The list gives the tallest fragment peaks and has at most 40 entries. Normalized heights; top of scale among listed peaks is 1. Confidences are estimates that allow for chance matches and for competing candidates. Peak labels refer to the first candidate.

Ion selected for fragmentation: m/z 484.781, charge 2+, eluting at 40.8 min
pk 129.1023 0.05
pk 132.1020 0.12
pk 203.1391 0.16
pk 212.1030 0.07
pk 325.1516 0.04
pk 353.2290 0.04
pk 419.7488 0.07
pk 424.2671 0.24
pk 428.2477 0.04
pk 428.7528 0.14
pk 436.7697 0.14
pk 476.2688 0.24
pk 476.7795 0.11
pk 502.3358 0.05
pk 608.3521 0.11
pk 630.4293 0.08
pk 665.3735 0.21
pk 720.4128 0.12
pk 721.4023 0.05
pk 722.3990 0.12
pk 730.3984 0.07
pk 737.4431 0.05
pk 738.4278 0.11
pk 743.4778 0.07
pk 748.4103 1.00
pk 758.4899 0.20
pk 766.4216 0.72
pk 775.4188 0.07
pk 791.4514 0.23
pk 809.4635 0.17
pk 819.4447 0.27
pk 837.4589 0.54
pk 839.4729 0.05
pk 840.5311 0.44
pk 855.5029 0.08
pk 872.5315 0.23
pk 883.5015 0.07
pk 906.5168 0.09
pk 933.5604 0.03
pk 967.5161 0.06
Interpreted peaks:
y1 +L: 132.1020
y2 +A: 203.1391
b3 +RPV: 353.2290
b4 +A: 424.2671
b6 +PS: 608.3521
b7 +G: 665.3735
b8 +T: 766.4216
b9 +A: 837.4589
b8-H2O: 748.4103
b9-H2O: 819.4447
a8: 738.4278
a9: 809.4635
precursor-NH3++: 476.2688
First choice: RPVAPSGTAL
Probability: 0.99
Alternative assignments: -
PTMs: none
Theoretical neutral mass: 967.5451 Da
Explained intensity: 58%
Species: Homo sapiens
Observed mass: 967.547 Da
Residues whose order the peaks leave open: R1-V3, P5-S6

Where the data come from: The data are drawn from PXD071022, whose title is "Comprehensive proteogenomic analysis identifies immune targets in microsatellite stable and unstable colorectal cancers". The sample material stems from Homo sapiens. The sample: material: primary tumor tissue (colon); clinical group: colorectal adenocarcinoma; extract: HLA class I peptides (W6/32 immunoprecipitation). The peptides were analyzed without enzymatic digestion. Acquisition instrument: Orbitrap Ascend.